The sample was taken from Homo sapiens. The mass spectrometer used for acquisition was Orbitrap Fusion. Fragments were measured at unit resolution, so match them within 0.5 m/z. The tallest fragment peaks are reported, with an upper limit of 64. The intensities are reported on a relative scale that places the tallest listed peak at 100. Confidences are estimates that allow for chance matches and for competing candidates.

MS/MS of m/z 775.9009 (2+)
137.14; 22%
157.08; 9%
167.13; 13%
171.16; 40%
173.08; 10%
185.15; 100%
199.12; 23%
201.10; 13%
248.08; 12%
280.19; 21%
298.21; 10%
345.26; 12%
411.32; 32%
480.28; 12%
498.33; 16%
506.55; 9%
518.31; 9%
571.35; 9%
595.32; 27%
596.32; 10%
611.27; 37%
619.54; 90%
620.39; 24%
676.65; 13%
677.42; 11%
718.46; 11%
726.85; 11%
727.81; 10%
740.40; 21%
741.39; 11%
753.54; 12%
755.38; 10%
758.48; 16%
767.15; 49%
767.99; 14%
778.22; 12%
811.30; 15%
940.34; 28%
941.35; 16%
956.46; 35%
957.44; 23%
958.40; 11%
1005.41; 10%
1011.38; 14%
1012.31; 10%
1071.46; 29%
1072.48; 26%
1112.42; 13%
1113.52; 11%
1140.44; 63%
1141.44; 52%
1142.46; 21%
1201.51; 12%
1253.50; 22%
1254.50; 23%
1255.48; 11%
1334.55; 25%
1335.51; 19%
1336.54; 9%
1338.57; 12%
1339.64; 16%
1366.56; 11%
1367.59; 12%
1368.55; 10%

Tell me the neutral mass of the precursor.
It is 1549.787 Da, since (m/z − 1.00728) × 2 gives that value.

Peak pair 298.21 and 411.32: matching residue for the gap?
The separation is 113.11, consistent with leucine or isoleucine (L/I) at residue mass 113.08.

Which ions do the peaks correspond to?
185.15,y1 +R(+10.01)
298.21,y2 +I
411.32,y3 +I
611.27,y5 +AE
740.40,y6 +E
956.46,y8 +SE
1071.46,y9 +D
619.54,y10(2+) +R(+10.01)
199.12,b2 +VV
480.28,b4 +DR(+10.01)
595.32,b5 +D
811.30,b7 +SE
940.34,b8 +E
1011.38,b9 +A
1140.44,b10 +E
1253.50,b11 +I
1366.56,b12 +I
167.13,y1-H2O
280.19,y2-H2O
171.16,a2
767.15,precursor-H2O(2+)
596.32,b5 iso1
741.39,y6 iso1
941.35,b8 iso1
957.44,y8 iso1
1012.31,b9 iso1
1141.44,b10 iso1

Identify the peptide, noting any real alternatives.
VVDR(+10.01)DSEEAEIIR(+10.01)
Match confidence: near certain, 99%

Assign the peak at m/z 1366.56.
The peak at m/z 1366.56 is assigned to b12, which represents the first 12 residues (VVDRDSEEAEII), charge 1+.